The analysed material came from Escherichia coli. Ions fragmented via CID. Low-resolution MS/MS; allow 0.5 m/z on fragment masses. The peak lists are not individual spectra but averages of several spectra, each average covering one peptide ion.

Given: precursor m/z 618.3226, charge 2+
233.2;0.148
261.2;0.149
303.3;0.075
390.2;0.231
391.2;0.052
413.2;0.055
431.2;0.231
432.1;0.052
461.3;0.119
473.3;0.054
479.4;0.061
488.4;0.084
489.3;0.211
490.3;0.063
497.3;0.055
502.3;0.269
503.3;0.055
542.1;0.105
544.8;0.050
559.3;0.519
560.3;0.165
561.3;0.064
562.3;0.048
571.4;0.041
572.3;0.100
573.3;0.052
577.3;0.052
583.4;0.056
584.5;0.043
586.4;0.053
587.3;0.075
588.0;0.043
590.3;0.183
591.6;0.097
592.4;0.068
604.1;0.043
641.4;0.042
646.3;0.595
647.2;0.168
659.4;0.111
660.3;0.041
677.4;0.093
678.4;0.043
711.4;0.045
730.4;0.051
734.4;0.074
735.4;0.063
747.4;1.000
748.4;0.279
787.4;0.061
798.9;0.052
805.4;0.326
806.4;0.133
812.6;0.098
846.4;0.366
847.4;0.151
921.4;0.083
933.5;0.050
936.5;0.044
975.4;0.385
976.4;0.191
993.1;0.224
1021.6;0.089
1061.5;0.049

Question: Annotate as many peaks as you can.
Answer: {"a2": 233.2, "b2": 261.2, "y2": 303.3, "b3": 390.2, "b3 iso1": 391.2, "y3-H2O": 413.2, "y3": 431.2, "y3 iso1": 432.1, "a4": 461.3, "y9++": 488.4, "b4": 489.3, "b4 iso1": 490.3, "y4": 502.3, "y4 iso1": 503.3, "y10++": 544.8, "y5": 559.3, "y5 iso1": 560.3, "b5-H2O": 572.3, "b5": 590.3, "y6": 646.3, "y6 iso1": 647.2, "b6-H2O": 659.4, "b6-H2O iso1": 660.3, "b6": 677.4, "b6 iso1": 678.4, "y7-NH3": 730.4, "b7": 734.4, "y7": 747.4, "y7 iso1": 748.4, "b8-H2O": 787.4, "b8": 805.4, "b8 iso1": 806.4, "y8": 846.4, "y8 iso1": 847.4, "b9": 933.5, "y9": 975.4, "y9 iso1": 976.4, "b10": 1061.5}

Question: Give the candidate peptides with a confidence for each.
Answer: FLEVTSGAQQR
Confidence: 99%

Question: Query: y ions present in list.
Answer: y2, y3, y4, y5, y6, y7, y8, y9 and y10.

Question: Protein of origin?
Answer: Isocitrate dehydrogenase kinase/phosphatase (aceK, P11071), residues 24 to 34.